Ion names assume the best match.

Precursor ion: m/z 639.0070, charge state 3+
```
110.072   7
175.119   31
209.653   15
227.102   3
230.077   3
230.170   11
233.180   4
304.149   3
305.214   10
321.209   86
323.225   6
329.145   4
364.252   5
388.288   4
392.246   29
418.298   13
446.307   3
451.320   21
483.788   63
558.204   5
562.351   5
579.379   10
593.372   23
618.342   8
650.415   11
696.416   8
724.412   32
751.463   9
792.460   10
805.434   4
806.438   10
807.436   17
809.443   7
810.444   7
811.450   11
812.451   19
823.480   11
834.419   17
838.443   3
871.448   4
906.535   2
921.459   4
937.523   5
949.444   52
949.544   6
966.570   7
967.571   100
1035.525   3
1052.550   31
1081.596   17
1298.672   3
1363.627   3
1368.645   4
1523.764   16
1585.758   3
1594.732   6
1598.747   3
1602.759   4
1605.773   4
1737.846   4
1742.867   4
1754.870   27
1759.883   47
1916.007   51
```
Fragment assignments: 483.788 y5++, 949.444 b6, 175.119 y1, 392.246 b1, 834.419 b5, 1081.596 y6, 1523.764 y10, 792.460 internal DPFK[+304.2071], 305.214 tag ion, 618.342 b3, 966.570 y5, 949.544 y5-NH3, 364.252 a1, 558.204 internal PETDD
Rank 1: [+304.2071]-SPETDDPFK[+304.2071]DR
P(correct): 0.99
Modifications: a TMTpro tag on the N-terminus and a TMTpro tag on K9 | Chemical formula: C71[13C]14H133N17[15N]4O28 | Monoisotopic mass: 1913.9980 Da | Precursor mass error: +0.6 ppm | From protein: SPARC-related modular calcium-binding protein 1 isoform X1 (SMOC1, A0A9F5MTL4) | Position in protein: 316-326 | Protein's organism: Python bivittatus

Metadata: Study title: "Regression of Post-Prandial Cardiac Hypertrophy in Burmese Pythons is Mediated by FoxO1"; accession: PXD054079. This one is from Python bivittatus. Sample conditions: material: heart ventricle tissue; mixed: pooled feeding timepoints (TMT multiplex). The proteins underwent trypsin digestion. The peptides were measured on Q Exactive HF-X. Charge deconvolution was applied to those fragments whose charge was readable.